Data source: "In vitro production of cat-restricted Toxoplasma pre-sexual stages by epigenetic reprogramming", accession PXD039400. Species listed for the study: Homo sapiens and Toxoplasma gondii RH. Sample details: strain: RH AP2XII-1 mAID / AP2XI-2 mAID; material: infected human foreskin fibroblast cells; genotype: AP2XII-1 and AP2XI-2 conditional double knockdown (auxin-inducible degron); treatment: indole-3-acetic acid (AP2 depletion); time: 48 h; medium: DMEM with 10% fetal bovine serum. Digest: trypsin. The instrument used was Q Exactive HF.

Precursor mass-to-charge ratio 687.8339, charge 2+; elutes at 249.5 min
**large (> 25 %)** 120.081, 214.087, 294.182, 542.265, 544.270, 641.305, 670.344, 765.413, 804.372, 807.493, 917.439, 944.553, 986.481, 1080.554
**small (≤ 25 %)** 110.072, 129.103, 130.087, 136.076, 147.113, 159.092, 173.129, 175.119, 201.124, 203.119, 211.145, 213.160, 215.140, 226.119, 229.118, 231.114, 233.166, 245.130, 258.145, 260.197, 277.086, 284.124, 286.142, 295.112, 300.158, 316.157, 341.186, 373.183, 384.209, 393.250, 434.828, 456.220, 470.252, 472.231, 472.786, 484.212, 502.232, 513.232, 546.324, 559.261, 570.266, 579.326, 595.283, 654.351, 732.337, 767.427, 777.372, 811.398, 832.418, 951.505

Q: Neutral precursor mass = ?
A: Subtract 1.00728 from the m/z and multiply the result by 2: 1373.653 Da.

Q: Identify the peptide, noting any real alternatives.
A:
  FM[Oxidation]ESVWWVFK: 99%

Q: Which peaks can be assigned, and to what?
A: imm(F) at 120.08 | y1-18 at 129.10 | y1-17 at 130.09 | y1 at 147.11 | imm(W) at 159.09 | b2-64 at 231.11 | y2 at 294.18 | b2 at 295.11 | y3 at 393.25 | int(VWW) at 472.23 | int(ESVW) at 502.23 | y4 at 579.33 | b6-64 at 732.34 | y5 at 765.41 | y7 at 951.51 | y8 at 1080.55

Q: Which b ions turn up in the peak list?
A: b2.

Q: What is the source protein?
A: Isoleucine--tRNA ligase, cytoplasmic (IARS1, P41252, Homo sapiens), residues 155 to 164; the same sequence is also encoded elsewhere (other genes: 2).